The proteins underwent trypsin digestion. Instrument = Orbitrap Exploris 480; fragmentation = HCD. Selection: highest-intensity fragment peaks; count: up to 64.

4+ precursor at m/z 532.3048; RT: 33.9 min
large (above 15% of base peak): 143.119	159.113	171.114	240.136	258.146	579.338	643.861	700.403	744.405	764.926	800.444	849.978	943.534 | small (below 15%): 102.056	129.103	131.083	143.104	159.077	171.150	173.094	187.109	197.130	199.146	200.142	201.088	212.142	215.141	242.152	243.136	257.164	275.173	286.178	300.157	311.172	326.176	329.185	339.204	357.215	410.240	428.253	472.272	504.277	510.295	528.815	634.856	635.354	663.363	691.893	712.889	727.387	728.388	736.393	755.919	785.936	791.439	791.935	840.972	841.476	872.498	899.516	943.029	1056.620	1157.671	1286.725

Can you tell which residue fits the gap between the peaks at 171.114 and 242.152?
They sit 71.038 apart, and that matches alanine (A) (residue mass 71.037).

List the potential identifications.
AVASVVAELETLAKPTRDQK
Probability correct: 0.99

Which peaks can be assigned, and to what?
imm E = 102.056; y1-H2O = 129.103; int AS-CO = 131.083; a2 = 143.119; int AS = 159.077; int SV-CO = 159.113; b2 = 171.114; int VV-CO = 171.150; int AE-CO = 173.094; int SV = 187.109; int TL-H2O = 197.130; int VV = 199.146; int AK = 200.142; int AE = 201.088; int TL = 215.141; b3 = 242.152; int EL = 243.136; y2-H2O = 257.164; y2-NH3 = 258.146; y2 = 275.173; int SVV = 286.178; int VAE = 300.157; b4-H2O = 311.172; b4 = 329.185; int VASV = 357.215; b5-H2O = 410.240; b5 = 428.253; y8++ = 472.272; y9++ = 528.815; y10++ = 579.338; y11-H2O++ = 634.856; y11-H2O++ isotope = 635.354; y11++ = 643.861; y12++ = 700.403; y6 = 744.405; y13-H2O++ = 755.919; y13++ = 764.926; y14-H2O++ = 791.439; y14-NH3++ = 791.935; y14++ = 800.444; y15-H2O++ = 840.972; y15-H2O++ isotope = 841.476; y15++ = 849.978; y7 = 872.498; y16++ = 899.516; y17++ = 943.029; y8 = 943.534; y9 = 1056.620; y10 = 1157.671; y11 = 1286.725

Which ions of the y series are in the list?
y2, y6, y7, y8, y9, y10, y11, y12, y13, y14, y15, y16 and y17.

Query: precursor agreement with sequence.
The error is +7.4 ppm, given a calculated m/z of 532.3008.

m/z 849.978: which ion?
m/z 849.978 is identified as y15++, representing the last 15 residues (VAELETLAKPTRDQK), charge 2+.

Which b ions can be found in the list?
b2, b3, b4 and b5.